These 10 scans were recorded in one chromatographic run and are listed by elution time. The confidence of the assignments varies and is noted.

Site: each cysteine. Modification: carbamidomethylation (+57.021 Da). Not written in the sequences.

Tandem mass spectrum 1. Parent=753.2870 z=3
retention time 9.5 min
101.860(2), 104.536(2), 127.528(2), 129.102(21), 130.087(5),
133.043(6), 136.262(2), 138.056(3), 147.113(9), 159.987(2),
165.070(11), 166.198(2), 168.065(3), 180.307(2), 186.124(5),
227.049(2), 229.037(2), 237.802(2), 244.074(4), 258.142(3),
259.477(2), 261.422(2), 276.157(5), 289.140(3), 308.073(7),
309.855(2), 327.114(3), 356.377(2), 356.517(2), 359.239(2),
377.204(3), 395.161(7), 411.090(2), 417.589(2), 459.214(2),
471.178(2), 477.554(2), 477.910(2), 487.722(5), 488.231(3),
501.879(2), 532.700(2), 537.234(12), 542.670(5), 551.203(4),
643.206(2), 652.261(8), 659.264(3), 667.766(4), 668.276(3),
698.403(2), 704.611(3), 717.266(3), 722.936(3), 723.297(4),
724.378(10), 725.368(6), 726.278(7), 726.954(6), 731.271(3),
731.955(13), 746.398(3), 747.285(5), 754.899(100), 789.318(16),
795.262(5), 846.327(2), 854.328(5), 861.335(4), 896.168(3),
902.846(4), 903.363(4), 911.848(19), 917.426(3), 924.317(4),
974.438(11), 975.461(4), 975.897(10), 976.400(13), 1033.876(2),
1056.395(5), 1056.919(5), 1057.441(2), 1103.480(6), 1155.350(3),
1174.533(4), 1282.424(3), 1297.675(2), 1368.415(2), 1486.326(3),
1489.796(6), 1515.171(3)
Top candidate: M(ox)CKDEDECAEGKHDCTEK
Assignment confidence: 0.99
Bond coverage: 15 of 17; From protein: Fibrillin-1 (Fbn1, Q61554); Taxon: Mus musculus
Peak assignments: 147.11: y1 +K, 276.16: y2 +E, 377.20: y3 +T, 537.23: y4 +C, 652.26: y5 +D, 789.32: y6 +H, 395.16: y6++, 917.43: y7 +K, 459.21: y7++, 974.44: y8 +G, 487.72: y8++, 1103.48: y9 +E, 1174.53: y10 +A, 667.77: y11++ +C, 854.33: y14++ +EDE, 911.85: y15++ +D, 975.90: y16++ +K, 308.07: b2 +M(ox)C, 551.20: b4 +KD, 795.26: b6 +ED, 924.32: b7 +E, 542.67: b8++ +C, 1056.40: b17++, 129.10: y1-H2O, 130.09: y1-NH3, 258.14: y2-H2O, 659.26: y11-NH3++, 723.30: y12-H2O++, 902.85: y15-H2O++, 244.07: b2-CH4SO, 731.27: b6-CH4SO, 726.28: b12-H2O++, 731.96: parent-CH4SO+++, 747.29: parent-H2O+++, 133.04: imm C(cam), 976.40: y16++ 13C

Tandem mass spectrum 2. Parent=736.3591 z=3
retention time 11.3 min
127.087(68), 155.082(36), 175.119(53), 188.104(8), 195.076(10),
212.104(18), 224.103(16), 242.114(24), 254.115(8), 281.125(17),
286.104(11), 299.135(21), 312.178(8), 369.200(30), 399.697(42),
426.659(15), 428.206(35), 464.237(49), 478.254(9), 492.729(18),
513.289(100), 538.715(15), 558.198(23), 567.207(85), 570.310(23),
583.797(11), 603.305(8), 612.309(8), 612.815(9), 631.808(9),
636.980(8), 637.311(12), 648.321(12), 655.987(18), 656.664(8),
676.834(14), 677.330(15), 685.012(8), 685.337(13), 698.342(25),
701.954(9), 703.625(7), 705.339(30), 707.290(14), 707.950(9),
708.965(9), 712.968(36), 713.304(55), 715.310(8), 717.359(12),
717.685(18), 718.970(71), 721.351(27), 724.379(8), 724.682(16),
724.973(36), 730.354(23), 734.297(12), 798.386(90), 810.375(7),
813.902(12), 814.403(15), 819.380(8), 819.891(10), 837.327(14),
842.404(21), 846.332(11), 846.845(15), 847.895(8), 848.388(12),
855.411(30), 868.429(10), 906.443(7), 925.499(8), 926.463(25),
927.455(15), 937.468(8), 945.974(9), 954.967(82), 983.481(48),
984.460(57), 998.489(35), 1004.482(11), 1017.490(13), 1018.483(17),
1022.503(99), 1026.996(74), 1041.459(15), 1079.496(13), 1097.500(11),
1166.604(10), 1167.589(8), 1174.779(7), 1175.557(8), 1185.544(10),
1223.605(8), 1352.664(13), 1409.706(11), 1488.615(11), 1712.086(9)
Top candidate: NPPSTKETEGPPGAEKPWER
Assignment confidence: 0.75
Other contenders: NPSPTKETEGPPGAEKPWER - 0.10
Peak assignments (top candidate): 175.12: y1 +R, 1166.60: y10, 583.80: y10++, 1223.61: y11 +G, 612.31: y11++, 1352.66: y12 +E, 676.83: y12++, 906.44: y16++, 998.49: y18++ +PS, 698.34: y19+++ +P, 212.10: b2 +NP, 855.41: b8, 428.21: b8++, 984.46: b9 +E, 492.73: b9++, 603.31: y11-H2O++, 195.08: b2-NH3, 730.35: parent-H2O+++, 612.82: y11++ 13C, 677.33: y12++ 13C

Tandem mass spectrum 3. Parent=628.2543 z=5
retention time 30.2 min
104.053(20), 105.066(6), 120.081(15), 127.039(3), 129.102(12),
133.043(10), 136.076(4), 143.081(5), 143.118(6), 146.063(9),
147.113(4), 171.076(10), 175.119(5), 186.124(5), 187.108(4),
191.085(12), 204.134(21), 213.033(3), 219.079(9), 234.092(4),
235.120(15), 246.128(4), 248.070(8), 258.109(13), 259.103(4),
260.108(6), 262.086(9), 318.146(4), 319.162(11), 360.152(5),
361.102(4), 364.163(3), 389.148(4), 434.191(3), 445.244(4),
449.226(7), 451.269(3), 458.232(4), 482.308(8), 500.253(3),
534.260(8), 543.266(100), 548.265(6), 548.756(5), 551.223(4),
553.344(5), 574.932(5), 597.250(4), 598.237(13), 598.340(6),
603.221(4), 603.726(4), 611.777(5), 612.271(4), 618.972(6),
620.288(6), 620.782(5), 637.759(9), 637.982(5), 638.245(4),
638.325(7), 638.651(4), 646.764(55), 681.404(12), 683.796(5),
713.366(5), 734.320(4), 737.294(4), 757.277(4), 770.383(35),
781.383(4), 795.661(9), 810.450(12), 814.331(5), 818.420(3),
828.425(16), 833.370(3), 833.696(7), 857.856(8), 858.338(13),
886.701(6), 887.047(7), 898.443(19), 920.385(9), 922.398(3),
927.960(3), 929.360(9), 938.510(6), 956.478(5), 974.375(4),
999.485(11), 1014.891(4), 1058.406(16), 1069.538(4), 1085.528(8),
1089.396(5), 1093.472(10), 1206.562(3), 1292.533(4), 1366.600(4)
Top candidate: MSCTCLGNGKGEFKCDPHEATCYDDGK
Assignment confidence: 0.99
Bond coverage: 17 of 26; From protein: Fibronectin (Fn1, P11276); Taxon: Mus musculus
Peak assignments: 147.11: y1 +K, 204.13: y2 +G, 319.16: y3 +D, 434.19: y4 +D, 597.25: y5 +Y, 757.28: y6 +C, 858.34: y7 +T, 929.36: y8 +A, 1058.41: y9 +E, 598.24: y10++ +H, 1292.53: y11 +P, 646.76: y11++, 1014.89: y17++, 795.66: y21+++, 833.37: y22+++ +L, 886.70: y23+++ +C, 920.39: y24+++ +T, 219.08: b2 +MS, 129.10: y1-H2O, 186.12: y2-H2O, 187.11: y2-NH3, 637.76: y11-H2O++, 638.25: y11-NH3++, 361.10: b3-H2O, 191.09: a2, 364.16: int(PHE), 551.22: int(FKCD), 104.05: imm M, 120.08: imm F, 133.04: imm C(cam), 136.08: imm Y

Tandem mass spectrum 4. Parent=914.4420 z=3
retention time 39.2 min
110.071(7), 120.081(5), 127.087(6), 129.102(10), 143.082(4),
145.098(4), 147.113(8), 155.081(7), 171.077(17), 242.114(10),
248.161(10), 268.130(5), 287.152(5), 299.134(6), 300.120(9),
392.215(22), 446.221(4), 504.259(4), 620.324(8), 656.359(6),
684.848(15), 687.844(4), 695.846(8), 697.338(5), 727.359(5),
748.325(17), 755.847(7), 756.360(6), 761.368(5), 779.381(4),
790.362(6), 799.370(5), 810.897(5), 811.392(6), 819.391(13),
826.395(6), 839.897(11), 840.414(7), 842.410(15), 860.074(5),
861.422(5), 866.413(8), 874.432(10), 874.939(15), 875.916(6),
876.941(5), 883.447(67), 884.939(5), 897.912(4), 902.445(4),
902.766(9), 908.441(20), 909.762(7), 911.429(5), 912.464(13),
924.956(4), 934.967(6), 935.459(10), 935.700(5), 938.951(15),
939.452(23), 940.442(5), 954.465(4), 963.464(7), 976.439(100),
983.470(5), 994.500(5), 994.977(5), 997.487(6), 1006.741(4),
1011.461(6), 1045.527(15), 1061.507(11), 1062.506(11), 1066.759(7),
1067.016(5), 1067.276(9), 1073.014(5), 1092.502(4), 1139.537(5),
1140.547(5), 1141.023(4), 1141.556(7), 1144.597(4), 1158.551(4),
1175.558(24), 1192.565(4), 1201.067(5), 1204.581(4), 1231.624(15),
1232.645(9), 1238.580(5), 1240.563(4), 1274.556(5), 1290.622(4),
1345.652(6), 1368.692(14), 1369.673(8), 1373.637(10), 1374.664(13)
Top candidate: FRAEEDIDPNSVHSVPRGDLDGSTK
Assignment confidence: 0.99
Bond coverage: 13 of 24; From protein: Fibulin-2 (Fbln2, P37889); Taxon: Mus musculus
Peak assignments: 147.11: y1 +K, 248.16: y2 +T, 392.22: y4 +GS, 620.32: y6 +LD, 1045.53: y10, 1144.60: y11 +V, 1231.62: y12 +S, 1368.69: y13 +H, 684.85: y13++, 883.45: y17++, 997.49: y19++ +ID, 504.26: b4, 748.33: b6 +ED, 861.42: b7 +I, 976.44: b8 +D, 1274.56: b11 +PNS, 1373.64: b12 +V, 755.85: b13++ +H, 799.37: b14++ +S, 1061.51: b19++, 1175.56: b21++ +LD, 129.10: y1-H2O, 826.40: y16-NH3++, 874.43: y17-H2O++, 874.94: y17-NH3++, 287.15: b2-NH3, 790.36: b14-H2O++, 839.90: b15-H2O++, 994.98: b18-H2O++, 1238.58: b23-H2O++, 908.44: parent-H2O+++, 299.13: int(PNS), 110.07: imm H, 120.08: imm F

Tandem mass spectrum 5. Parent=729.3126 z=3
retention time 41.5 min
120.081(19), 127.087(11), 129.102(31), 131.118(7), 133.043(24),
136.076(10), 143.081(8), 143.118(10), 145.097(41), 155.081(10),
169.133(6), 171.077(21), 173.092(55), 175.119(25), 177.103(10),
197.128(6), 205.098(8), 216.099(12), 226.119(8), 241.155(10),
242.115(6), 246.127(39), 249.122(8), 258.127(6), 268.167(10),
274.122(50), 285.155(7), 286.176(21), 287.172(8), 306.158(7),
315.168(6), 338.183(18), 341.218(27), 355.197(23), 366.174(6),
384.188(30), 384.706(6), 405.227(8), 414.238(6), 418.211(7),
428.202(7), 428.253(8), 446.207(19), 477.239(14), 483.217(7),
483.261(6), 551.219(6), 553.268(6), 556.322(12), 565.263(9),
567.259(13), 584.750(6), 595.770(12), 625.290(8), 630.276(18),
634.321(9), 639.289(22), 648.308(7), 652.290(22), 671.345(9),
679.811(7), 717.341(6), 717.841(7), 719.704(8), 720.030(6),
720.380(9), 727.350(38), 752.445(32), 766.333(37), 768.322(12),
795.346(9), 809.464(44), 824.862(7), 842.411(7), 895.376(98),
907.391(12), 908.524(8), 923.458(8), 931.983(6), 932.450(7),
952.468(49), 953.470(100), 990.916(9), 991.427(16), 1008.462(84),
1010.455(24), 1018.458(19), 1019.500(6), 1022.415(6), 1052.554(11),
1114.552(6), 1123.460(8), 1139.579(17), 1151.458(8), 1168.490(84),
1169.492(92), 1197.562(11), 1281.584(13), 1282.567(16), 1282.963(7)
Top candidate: CICNEGYTGIDCSEVSPPK
Assignment confidence: 0.60
Peak assignments: 341.22: y3 +PPK, 428.25: y4 +S, 1018.46: y9, 274.12: b2 +CI, 1168.49: b10, 129.10: y1-H2O, 717.84: y13-H2O++, 1151.46: b10-NH3, 133.04: a1, 246.13: a2, 136.08: imm Y, 1169.49: b10 13C

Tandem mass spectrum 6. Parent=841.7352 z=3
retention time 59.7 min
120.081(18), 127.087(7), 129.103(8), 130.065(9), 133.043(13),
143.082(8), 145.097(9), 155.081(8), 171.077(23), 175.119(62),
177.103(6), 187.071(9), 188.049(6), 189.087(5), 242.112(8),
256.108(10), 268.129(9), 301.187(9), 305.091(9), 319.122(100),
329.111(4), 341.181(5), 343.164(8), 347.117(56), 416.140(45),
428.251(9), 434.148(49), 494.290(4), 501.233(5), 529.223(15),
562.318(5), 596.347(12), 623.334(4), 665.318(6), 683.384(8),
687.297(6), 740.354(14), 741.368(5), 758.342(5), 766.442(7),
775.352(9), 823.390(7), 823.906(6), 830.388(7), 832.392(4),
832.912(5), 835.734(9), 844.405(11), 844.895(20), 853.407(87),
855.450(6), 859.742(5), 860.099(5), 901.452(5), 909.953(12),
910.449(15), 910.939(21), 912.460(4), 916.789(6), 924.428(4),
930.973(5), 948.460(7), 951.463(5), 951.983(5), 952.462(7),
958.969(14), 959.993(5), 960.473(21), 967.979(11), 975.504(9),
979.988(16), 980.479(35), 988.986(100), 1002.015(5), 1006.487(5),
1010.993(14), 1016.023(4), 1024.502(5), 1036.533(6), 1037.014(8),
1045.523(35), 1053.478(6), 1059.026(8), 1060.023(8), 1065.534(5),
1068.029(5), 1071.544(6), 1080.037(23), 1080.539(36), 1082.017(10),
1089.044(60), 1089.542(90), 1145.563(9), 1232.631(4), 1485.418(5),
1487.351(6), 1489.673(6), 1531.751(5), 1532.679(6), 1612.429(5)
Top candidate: CWSIGTIPEACPVRGSEEYRR
Assignment confidence: 0.99
Bond coverage: 10 of 20; From protein: Fibrillin-2 (Fbn2, Q61555); Taxon: Mus musculus
Peak assignments: 175.12: y1 +R, 494.29: y3 +YR, 623.33: y4 +E, 740.35: y12++, 853.41: y14++ +PE, 909.95: y15++ +I, 960.47: y16++ +T, 988.99: y17++ +G, 1045.52: y18++ +I, 1089.04: y19++ +S, 347.12: b2 +CW, 434.15: b3 +S, 844.41: y14-H2O++, 844.90: y14-NH3++, 951.46: y16-H2O++, 979.99: y17-H2O++, 980.48: y17-NH3++, 1036.53: y18-H2O++, 1037.01: y18-NH3++, 1080.04: y19-H2O++, 1080.54: y19-NH3++, 329.11: b2-H2O, 416.14: b3-H2O, 529.22: b4-H2O, 687.30: b6-H2O, 133.04: a1, 319.12: a2, 835.73: parent-H2O+++, 910.45: y15++ 13C, 1089.54: y19++ 13C

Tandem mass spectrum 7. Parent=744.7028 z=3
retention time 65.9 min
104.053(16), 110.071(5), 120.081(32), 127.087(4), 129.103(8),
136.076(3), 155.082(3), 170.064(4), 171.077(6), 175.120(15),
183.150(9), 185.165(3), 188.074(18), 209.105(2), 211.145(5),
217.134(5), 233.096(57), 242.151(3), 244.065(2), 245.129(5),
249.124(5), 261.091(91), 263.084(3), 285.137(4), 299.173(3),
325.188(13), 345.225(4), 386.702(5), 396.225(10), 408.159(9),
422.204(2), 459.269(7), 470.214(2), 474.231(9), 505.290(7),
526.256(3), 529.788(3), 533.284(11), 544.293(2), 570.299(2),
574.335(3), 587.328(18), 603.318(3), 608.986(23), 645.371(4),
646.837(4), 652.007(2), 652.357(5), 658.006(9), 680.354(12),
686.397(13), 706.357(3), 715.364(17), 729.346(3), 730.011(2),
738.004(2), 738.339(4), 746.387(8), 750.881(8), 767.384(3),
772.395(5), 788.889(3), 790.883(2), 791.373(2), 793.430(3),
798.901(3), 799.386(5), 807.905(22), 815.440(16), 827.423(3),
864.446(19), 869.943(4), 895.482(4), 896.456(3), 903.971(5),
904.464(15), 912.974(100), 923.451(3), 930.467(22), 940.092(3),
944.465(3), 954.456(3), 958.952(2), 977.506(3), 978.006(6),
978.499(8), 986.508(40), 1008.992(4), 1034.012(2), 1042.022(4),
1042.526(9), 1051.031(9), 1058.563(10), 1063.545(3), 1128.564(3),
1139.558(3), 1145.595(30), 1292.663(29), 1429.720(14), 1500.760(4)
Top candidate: MEFPLNAHFSKDEVQNAVR
Assignment confidence: 0.99
Bond coverage: 17 of 18; From protein: Collagen alpha-3(VI) chain (Col6a3, E9PWQ3); Taxon: Mus musculus
Peak assignments: 175.12: y1 +R, 345.23: y3 +AV, 459.27: y4 +N, 587.33: y5 +Q, 686.40: y6 +V, 815.44: y7 +E, 930.47: y8 +D, 1058.56: y9 +K, 529.79: y9++, 1145.60: y10 +S, 1292.66: y11 +F, 646.84: y11++, 1429.72: y12 +H, 715.36: y12++, 1500.76: y13 +A, 750.88: y13++, 807.91: y14++ +N, 864.45: y15++ +L, 912.97: y16++ +P, 608.99: y16+++, 986.51: y17++ +F, 658.01: y17+++, 1051.03: y18++ +E, 261.09: b2 +ME, 408.16: b3 +F, 570.30: y5-NH3, 1128.56: y10-NH3, 706.36: y12-H2O++, 798.90: y14-H2O++, 799.39: y14-NH3++, 903.97: y16-H2O++, 904.46: y16-NH3++, 977.51: y17-H2O++, 1042.02: y18-H2O++, 1042.53: y18-NH3++, 233.10: a2, 183.15: int(PL-CO), 209.11: int(AH), 211.15: int(PL), 217.13: int(FP-CO), 245.13: int(FP), 285.14: int(HF), 299.17: int(LNA), 325.19: int(PLN), 396.23: int(PLNA), 470.21: int(NAHF), 533.28: int(PLNAH), 680.35: int(PLNAHF), 104.05: imm M, 110.07: imm H, 120.08: imm F, 978.01: y17-H2O++ 13C, 978.50: y17-H2O++ 13C2

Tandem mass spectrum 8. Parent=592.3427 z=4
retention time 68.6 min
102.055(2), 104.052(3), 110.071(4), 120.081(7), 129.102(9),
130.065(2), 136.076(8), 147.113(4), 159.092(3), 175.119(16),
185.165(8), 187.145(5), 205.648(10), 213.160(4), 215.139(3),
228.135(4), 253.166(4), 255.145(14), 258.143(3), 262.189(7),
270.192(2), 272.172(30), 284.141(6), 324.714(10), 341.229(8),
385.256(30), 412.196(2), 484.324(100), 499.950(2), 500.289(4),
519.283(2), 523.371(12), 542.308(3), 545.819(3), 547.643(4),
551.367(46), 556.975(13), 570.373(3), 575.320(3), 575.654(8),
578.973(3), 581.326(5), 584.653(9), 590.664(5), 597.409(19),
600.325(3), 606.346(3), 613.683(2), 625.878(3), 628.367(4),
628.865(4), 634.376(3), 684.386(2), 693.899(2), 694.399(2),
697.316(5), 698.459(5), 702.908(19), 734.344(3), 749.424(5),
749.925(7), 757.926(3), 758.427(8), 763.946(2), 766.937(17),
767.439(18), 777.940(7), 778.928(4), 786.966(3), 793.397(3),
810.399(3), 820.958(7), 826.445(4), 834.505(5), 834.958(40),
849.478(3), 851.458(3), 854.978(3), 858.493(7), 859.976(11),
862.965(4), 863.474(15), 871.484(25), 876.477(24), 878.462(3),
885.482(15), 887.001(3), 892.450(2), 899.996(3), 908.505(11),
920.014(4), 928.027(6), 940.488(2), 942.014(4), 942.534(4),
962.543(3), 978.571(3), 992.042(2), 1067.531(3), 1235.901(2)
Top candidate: LRAPLPWQHRIEGNTLVIPR
Assignment confidence: 0.99
Bond coverage: 16 of 19; From protein: Basement membrane-specific heparan sulfate proteoglycan core protein (Hspg2, Q05793); Taxon: Mus musculus
Peak assignments: 175.12: y1 +R, 272.17: y2 +P, 385.26: y3 +I, 484.32: y4 +V, 597.41: y5 +L, 698.46: y6 +T, 634.38: y11++, 702.91: y12++ +H, 766.94: y13++ +Q, 859.98: y14++ +W, 908.51: y15++ +P, 270.19: b2 +LR, 341.23: b3 +A, 551.37: b5 +PL, 324.71: b6++ +P, 834.51: b7 +W, 628.37: b10++ +QHR, 749.42: b12++ +IE, 499.95: b12+++, 777.94: b13++ +G, 834.96: b14++ +N, 556.98: b14+++, 885.48: b15++ +T, 590.66: b15+++, 255.15: y2-NH3, 693.90: y12-H2O++, 694.40: y12-NH3++, 757.93: y13-H2O++, 758.43: y13-NH3++, 851.46: y14-NH3++, 900.00: y15-NH3++, 253.17: b2-NH3, 826.45: b14-NH3++, 876.48: b15-H2O++, 523.37: a5, 185.17: int(LV-CO), 187.15: int(TL-CO), 213.16: int(LV), 215.14: int(TL), 284.14: int(PW), 412.20: int(PWQ), 102.06: imm E, 110.07: imm H, 159.09: imm W, 500.29: b12+++ 13C, 628.87: b10++ 13C, 749.93: b12++ 13C, 767.44: y13++ 13C

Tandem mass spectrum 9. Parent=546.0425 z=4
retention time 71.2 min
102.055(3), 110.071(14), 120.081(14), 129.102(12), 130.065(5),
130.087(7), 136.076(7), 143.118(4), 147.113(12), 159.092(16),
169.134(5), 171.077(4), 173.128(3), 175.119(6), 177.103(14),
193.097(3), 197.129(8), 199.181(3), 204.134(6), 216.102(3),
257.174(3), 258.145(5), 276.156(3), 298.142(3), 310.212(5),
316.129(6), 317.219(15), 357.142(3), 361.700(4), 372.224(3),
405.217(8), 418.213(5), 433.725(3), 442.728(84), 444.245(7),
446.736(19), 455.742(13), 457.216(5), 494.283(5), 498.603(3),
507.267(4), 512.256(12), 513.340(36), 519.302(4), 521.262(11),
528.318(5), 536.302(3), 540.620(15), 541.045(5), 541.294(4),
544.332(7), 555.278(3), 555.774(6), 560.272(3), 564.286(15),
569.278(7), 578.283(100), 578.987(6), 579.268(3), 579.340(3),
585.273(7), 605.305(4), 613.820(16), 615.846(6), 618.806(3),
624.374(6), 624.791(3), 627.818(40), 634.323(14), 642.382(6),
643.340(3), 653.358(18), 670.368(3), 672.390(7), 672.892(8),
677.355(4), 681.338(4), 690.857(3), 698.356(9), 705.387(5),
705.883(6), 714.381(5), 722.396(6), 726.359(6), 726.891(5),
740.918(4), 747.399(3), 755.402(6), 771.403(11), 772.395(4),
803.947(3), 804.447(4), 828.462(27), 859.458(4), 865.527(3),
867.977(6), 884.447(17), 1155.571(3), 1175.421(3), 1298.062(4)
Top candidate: LRDVTHSTMNVVWEPVLGK
Assignment confidence: 0.99
Bond coverage: 12 of 18; From protein: Collagen alpha-1(XII) chain (Col12a1, Q60847); Taxon: Mus musculus
Peak assignments: 147.11: y1 +K, 204.13: y2 +G, 317.22: y3 +L, 513.34: y5 +PV, 257.17: y5++, 642.38: y6 +E, 828.46: y7 +W, 722.40: b6, 361.70: b6++, 405.22: b7++ +S, 455.74: b8++ +T, 521.26: b9++ +M, 578.28: b10++ +N, 627.82: b11++ +V, 677.36: b12++ +V, 129.10: y1-H2O, 130.09: y1-NH3, 624.37: y6-H2O, 446.74: b8-H2O++, 512.26: b9-H2O++, 569.28: b10-H2O++, 169.13: int(PV-CO), 197.13: int(PV), 310.21: int(PVL), 316.13: int(WE), 102.06: imm E, 110.07: imm H, 159.09: imm W

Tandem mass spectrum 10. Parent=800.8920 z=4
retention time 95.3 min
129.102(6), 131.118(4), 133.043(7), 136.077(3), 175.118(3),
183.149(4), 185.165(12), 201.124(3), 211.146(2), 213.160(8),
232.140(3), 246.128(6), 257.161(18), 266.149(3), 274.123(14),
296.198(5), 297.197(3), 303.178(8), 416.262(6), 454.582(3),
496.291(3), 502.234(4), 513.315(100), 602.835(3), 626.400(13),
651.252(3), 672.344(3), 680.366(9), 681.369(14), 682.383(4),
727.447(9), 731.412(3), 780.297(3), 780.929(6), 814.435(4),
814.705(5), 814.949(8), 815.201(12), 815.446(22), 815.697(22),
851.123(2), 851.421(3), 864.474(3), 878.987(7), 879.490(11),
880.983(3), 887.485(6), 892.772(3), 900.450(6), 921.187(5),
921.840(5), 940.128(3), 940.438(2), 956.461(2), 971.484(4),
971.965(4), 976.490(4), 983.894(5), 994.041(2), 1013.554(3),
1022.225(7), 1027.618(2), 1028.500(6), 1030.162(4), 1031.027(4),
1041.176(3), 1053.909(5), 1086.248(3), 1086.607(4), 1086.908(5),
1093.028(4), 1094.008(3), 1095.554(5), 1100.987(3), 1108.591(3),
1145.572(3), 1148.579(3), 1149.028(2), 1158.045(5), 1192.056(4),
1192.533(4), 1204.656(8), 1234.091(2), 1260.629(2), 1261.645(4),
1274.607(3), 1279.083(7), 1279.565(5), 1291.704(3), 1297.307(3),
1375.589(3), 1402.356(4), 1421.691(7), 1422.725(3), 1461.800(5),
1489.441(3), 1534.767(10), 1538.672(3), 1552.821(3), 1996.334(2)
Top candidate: ICLDIRLETCFLKYDDEECTLPIAGR
Assignment confidence: 0.99
Bond coverage: 18 of 25; From protein: Fibrillin-1 (Fbn1, Q61554); Taxon: Mus musculus
Peak assignments: 175.12: y1 +R, 232.14: y2 +G, 303.18: y3 +A, 416.26: y4 +I, 513.32: y5 +P, 257.16: y5++, 626.40: y6 +L, 727.45: y7 +T, 887.49: y8 +C, 1145.57: y10 +EE, 1375.59: y12 +DD, 1538.67: y13 +Y, 900.45: y22+++, 976.49: y24+++ +LD, 274.12: b2 +IC, 502.23: b4 +LD, 1013.55: b8, 1274.61: b10 +TC, 1421.69: b11 +F, 1534.77: b12 +L, 1028.50: b16++, 1093.03: b17++ +E, 496.29: y5-NH3, 1149.03: b18-NH3++, 1279.08: b20-H2O++, 1279.57: b20-NH3++, 246.13: a2, 183.15: int(LP-CO), 211.15: int(LP), 133.04: imm C(cam), 136.08: imm Y

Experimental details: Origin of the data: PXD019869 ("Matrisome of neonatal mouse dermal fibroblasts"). Organism: Mus musculus. Experimental condition: material: extracellular matrix deposited by neonatal dermal fibroblasts; genotype: wild type; extract: decellularized matrix, urea solubilized, deglycosylated, Lys-C/trypsin digest. The digestion used trypsin. Measurements were performed with LTQ Orbitrap Velos as the instrument.